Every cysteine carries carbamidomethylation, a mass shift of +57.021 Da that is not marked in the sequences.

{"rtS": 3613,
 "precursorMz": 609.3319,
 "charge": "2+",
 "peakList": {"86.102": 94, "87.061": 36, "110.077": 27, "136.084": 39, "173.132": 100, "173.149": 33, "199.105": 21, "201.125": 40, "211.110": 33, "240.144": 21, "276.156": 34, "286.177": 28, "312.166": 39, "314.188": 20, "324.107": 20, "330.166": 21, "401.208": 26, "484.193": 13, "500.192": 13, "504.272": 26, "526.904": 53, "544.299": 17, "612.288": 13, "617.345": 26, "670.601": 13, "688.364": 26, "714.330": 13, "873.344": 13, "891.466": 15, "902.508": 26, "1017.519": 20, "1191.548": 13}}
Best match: SLDTLAIEVEK (near certain, 99%)
Formula: C53H92N12O20 | Error: -4.8 ppm | Bond coverage: 6 of 10 | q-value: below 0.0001 | Protein match: 4-diphosphocytidyl-2-C-methyl-D-erythritol kinase (ispE, O25984) | Residues: 88-98 | Protein's organism: Helicobacter pylori | Order taken from the database: S1-L2, T4-L5, E8-V9, E10-K11
Identified fragments:
- a2, 173.132
- b2, 201.125
- y2, 276.156
- int. TLA, 286.177
- int. LDT, 330.166
- y4, 504.272
- y5, 617.345
- y6, 688.364
- y8, 902.508
- y9, 1017.519

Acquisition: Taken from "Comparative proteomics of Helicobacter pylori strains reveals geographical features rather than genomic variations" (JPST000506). Sample details: organism: Helicobacter pylori. Protease for the digest: trypsin.